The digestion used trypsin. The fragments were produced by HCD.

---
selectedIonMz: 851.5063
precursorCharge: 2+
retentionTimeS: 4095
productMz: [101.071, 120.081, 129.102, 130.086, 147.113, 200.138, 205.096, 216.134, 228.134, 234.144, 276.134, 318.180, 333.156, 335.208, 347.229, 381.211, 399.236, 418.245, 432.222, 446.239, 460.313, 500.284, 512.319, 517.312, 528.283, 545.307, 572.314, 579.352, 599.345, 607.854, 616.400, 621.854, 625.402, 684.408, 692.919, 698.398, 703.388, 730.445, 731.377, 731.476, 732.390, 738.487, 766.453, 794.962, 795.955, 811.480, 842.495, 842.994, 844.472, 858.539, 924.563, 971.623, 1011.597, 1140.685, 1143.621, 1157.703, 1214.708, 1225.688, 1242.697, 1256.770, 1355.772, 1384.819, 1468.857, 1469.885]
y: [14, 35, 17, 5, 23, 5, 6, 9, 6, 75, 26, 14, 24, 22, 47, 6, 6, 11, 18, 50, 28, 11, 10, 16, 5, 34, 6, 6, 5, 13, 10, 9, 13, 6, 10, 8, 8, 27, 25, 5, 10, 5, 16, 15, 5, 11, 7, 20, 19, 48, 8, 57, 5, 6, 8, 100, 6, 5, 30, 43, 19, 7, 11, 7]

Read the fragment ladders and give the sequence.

With m/z 851.5063 and charge 2+, the precursor has a neutral mass of 1700.998 Da.

y ladder as read from the C-terminus, with water plus a proton (19.018) as the base:
y1 147.113: +128.095 = K
y2 234.144: +87.031 = S
y3 347.229: +113.085 = L/I
y4 460.313: +113.084 = L/I
y(n) 616.400: +156.087 = a gap, perhaps R, or G + V
y(n) 730.445: +114.045 = N
y(n) 858.539: +128.094 = K
y(n) 971.623: +113.084 = L/I
y(n) 1157.703: +186.080 = W
y(n) 1256.770: +99.067 = V
y(n) 1384.819: +128.049 = Q
Remaining mass between the last y ion and MH+: 317.19 = an unread stretch

b ions read from the N-terminal end; the starting point is a proton (1.007):
b(n) 318.180: +317.173 = an unread stretch
b(n) 446.239: +128.059 = Q
b(n) 545.307: +99.068 = V
b(n) 731.377: +186.070 = W
b(n) 844.472: +113.095 = L/I
b(n) 1143.621: +299.149 = a gap, perhaps L/I + W
b(n) 1242.697: +99.076 = V
b(n) 1355.772: +113.075 = L/I
b(n) 1468.857: +113.085 = L/I
The last b ion falls 215.14 short of MH+ minus water, which corresponds to a gap, perhaps K + S

b 1143.621 plus y 616.400 differs from the neutral mass plus two protons by 57.01 = G

These steps get as far as {317.173}QVWLKNGVLLSK, leaving the gaps open. Any L could be I.

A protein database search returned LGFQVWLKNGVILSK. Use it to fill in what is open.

317.173: LGF, 317.174 by calculation
The peptide's calculated mass is 1700.998 Da.

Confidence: very high
Peak annotations: 101.071: imm(Q); 120.081: imm(F); 129.102: y1-H2O; 130.086: y1-NH3; 147.113: y1; 200.138: int QV-CO; 205.096: int GF; 216.134: y2-H2O; 228.134: int QV; 234.144: y2; 276.134: int FQ; 318.180: b3; 333.156: int GFQ; 347.229: y3; 399.236: int VWL; 418.245: a4; 432.222: int GFQV; 446.239: b4; 460.313: y4; 517.312: a5; 528.283: b5-NH3; 545.307: b5; 572.314: b10++; 579.352: y10++; 616.400: y6; 621.854: b11++; 684.408: y12-NH3++; 692.919: y12++; 703.388: a6; 730.445: y7; 731.377: b6; 766.453: y13++; 794.962: y14++; 842.495: precursor-H2O++; 842.994: precursor-NH3++; 844.472: b7; 858.539: y8; 971.623: y9; 1140.685: y10-NH3; 1143.621: b10; 1157.703: y10; 1214.708: a11; 1242.697: b11; 1256.770: y11; 1355.772: b12; 1384.819: y12; 1468.857: b13